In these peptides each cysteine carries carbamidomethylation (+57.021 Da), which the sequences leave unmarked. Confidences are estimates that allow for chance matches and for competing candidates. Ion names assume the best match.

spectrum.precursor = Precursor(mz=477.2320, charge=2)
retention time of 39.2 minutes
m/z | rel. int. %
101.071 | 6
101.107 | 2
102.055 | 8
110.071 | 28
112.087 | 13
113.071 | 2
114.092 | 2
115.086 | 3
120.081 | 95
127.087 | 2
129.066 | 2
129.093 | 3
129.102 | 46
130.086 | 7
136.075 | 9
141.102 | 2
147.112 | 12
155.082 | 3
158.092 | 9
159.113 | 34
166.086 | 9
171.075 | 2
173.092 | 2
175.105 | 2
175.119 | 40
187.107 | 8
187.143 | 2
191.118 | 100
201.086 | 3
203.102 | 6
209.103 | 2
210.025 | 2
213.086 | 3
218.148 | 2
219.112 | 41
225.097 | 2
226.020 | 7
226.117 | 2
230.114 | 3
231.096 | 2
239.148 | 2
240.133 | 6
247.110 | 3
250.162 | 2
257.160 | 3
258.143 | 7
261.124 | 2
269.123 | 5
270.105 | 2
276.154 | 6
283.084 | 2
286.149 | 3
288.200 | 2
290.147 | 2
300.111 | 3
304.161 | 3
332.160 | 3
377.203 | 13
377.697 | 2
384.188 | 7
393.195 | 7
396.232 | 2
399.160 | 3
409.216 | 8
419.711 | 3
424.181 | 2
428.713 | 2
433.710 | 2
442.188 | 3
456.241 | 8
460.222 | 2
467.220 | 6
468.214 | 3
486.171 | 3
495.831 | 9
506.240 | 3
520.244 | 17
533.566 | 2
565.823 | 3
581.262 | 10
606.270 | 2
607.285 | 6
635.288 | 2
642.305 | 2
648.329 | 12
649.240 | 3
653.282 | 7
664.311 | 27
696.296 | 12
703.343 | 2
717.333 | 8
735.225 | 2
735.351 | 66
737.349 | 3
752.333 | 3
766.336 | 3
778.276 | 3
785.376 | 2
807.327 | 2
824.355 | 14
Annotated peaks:
mz,ion
147.11,y1 +K
276.15,y2 +E
377.20,y3 +T
506.24,y4 +E
607.29,y5 +T
664.31,y6 +G
735.35,y7 +A
219.11,b2 +AF
290.15,b3 +A
129.10,y1-H2O
130.09,y1-NH3
258.14,y2-H2O
717.33,y7-H2O
191.12,a2
101.07,int(AG-CO)
129.07,int(AG)
203.10,int(TE-CO)
213.09,int(TE-H2O)
230.11,int(AGT)
231.10,int(TE)
101.11,imm. K
102.06,imm. E
120.08,imm. F
Peptide: AFAGTETEK (prob. 99%)
Modified residues: none | Elemental formula: C41H64N10O16 | Monoisotopic mass: 952.4502 Da | Precursor mass error: -0.8 ppm | Matched intensity: 53% | Backbone bonds with an ion: 7 of 8 | Protein: CDK5 regulatory subunit-associated protein 2 (CDK5RAP2, Q96SN8) | Position in protein: 181-189 | Measured neutral mass: 952.449 Da | Residues whose order the peaks leave open: A1-F2

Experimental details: Species: Homo sapiens. The sample: strain: primary erythroid progenitor (CFU-E) cells; material: whole cell lysate; clinical group: healthy donor; treatment: unstimulated, growth factor deprived; method: label-free LC-MS/MS, Q Exactive. Digestion of the proteins employed trypsin. Fragment ions were generated by HCD.